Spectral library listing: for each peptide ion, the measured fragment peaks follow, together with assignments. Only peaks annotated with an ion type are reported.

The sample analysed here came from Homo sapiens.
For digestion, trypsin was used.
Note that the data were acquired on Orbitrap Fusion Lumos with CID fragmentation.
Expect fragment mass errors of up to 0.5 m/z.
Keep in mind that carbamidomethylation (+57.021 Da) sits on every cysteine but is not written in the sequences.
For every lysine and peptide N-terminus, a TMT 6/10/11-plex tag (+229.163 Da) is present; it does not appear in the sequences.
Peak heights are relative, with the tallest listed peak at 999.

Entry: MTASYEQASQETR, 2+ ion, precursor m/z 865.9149
276.18   224 y2,
333.22   131 a1,
361.24   357 b1,
462.32   255 b2,
533.34   300 y4 or b3,
602.33   125 b4-H2O or y5-H2O,
620.34   503 y5 or b4,
691.42   213 y6,
765.42   135 b5-H2O,
783.43   285 b5,
802.44   129 y7-NH3,
819.51   504 y7,
857.08   660 parent-H2O++,
912.48   654 b6,
948.48   262 y8,
1040.50   382 b7,
1111.57   838 y9,
1180.49   181 y10-H2O or b9-H2O,
1198.56   953 y10,
1269.64   501 y11,
1308.64   130 b10-H2O,
1326.65   179 b10,
1370.71   999 y12,
1455.74   709 b11,
1556.72   158 b12
Match probability: 99%

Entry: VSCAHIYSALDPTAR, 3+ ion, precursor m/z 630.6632
392.76   687 b5++,
426.28   25 y4-H2O,
444.27   759 y4,
445.34   39 y4 13C,
449.30   331 b6++,
530.91   260 b7++,
559.32   79 y5,
560.48   25 y5 13C,
565.32   118 b8-H2O++,
574.26   130 b8++,
576.31   34 b3,
600.90   225 b9-H2O++,
609.92   109 b9++,
647.37   175 b4,
648.36   19 b4 13C,
666.40   64 b10++,
672.38   110 y6,
673.39   28 y6 13C,
723.95   999 b11++,
743.44   97 y7,
784.47   109 b5,
785.45   17 b5 13C,
830.49   227 y8,
831.47   23 y8 13C,
897.54   50 b6,
993.56   389 y9,
994.51   55 y9 13C,
1106.67   88 y10
Match probability: 99%

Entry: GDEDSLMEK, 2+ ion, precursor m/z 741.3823
287.17   33 b1,
376.30   311 y1,
402.27   299 b2,
503.26   48 a3,
505.39   149 y2,
531.30   118 b3,
628.25   63 b4-H2O,
636.42   200 y3,
646.34   999 b4,
647.35   39 b4 13C,
705.40   37 a5,
749.55   69 y4,
818.52   97 y5-H2O,
828.44   45 b6-H2O,
836.53   964 y5,
837.40   56 y5 13C,
846.53   144 b6,
933.48   47 y6-H2O,
949.52   23 a7,
951.51   175 y6,
977.50   153 b7,
1062.61   60 y7-H2O,
1078.51   32 a8,
1080.66   336 y7,
1106.59   338 b8,
1107.59   25 b8 13C,
1177.68   25 y8-H2O,
1195.61   42 y8
Match probability: 99%